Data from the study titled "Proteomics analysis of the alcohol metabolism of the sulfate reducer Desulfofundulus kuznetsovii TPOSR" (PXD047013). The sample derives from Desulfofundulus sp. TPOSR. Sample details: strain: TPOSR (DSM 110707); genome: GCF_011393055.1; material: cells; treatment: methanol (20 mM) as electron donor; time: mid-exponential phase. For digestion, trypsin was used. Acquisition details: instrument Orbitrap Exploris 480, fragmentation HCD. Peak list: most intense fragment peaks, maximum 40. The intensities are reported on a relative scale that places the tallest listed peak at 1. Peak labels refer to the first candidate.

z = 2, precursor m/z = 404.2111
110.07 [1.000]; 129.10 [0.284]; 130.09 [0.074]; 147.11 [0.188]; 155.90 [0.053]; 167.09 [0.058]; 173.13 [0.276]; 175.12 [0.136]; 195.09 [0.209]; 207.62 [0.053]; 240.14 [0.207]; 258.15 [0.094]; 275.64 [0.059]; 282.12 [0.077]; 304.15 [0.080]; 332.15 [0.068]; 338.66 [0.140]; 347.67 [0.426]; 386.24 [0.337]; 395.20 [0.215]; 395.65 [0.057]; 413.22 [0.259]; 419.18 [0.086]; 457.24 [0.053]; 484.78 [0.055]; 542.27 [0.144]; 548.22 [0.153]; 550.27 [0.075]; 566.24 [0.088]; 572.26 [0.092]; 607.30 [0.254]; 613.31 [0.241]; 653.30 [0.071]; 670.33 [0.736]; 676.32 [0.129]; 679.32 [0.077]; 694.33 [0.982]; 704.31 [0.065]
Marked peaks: 147.11 y1 +K; 413.22 y3 +HE; 550.27 y4 +H; 275.64 y4^2; 607.30 y5 +G; 304.15 y5^2; 694.33 y6 +S; 347.67 y6^2; 258.15 b3 +LSG; 395.20 b4 +H; 129.10 y1-H2O; 130.09 y1-NH3; 676.32 y6-H2O; 338.66 y6-H2O^2; 240.14 b3-H2O; 173.13 a2; 167.09 internal GH-CO; 195.09 internal GH; 282.12 internal SGH; 419.18 internal SGHH; 110.07 imm H
Match: LSGHHEK
ID confidence: very strong, 98%
Formula: C34H54N12O11
Precursor mass error: +5.1 ppm
Backbone bonds with an ion: 5 of 6
Protein: tRNA (guanine-N(1)-)-methyltransferase (trmD, A0A1M6KUN3)
Termini: one end was not made by the enzyme
Residues whose order the peaks leave open: H5-E6